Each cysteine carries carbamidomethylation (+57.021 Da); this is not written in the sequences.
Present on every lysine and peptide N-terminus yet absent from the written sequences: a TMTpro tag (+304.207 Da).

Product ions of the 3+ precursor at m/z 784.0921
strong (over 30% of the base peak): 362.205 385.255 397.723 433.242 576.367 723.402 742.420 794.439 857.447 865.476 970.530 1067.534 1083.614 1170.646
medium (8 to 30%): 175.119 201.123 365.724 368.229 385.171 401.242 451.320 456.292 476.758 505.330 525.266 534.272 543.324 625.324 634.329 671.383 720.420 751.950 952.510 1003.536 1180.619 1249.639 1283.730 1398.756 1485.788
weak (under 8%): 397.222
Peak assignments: 175.119 (y1), 385.255 (y3), 456.292 (y4), 543.324 (y5), 671.383 (y6), 742.420 (y7), 857.447 (y8), 970.530 (y9), 1083.614 (y10), 1170.646 (y11), 1283.730 (y12), 1398.756 (y13), 1485.788 (y14), 505.330 (b2), 576.367 (b3), 723.402 (b4), 794.439 (b5), 865.476 (b6), 952.510 (b7), 1067.534 (b8), 1180.619 (b9), 368.229 (y3-17), 1003.536 (b8-64), 1249.639 (b10-18), 201.123 (IS internal)
Call: SLAM(ox)AASDISLLDAQSAPLR
Confidence: secure
Modifications: oxidation on M4
Chemical formula: C94[13C]7H173N25[15N]2O34S
Precursor error: +0.4 ppm
Explained intensity: 66%
Bonds covered: 17 of 19
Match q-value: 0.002
Precursor neutral mass: 2349.254 Da
Order not fixed by the main ion series: S1-L2, P18-L19

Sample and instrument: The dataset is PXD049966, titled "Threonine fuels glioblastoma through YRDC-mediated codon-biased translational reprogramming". The analysed material came from Homo sapiens. Sample details: strain: GSC456; material: glioblastoma stem cells; health: glioblastoma; fraction: 04. The digest was prepared with trypsin. Tandem mass spectra were obtained on Orbitrap Fusion Lumos by means of HCD fragmentation.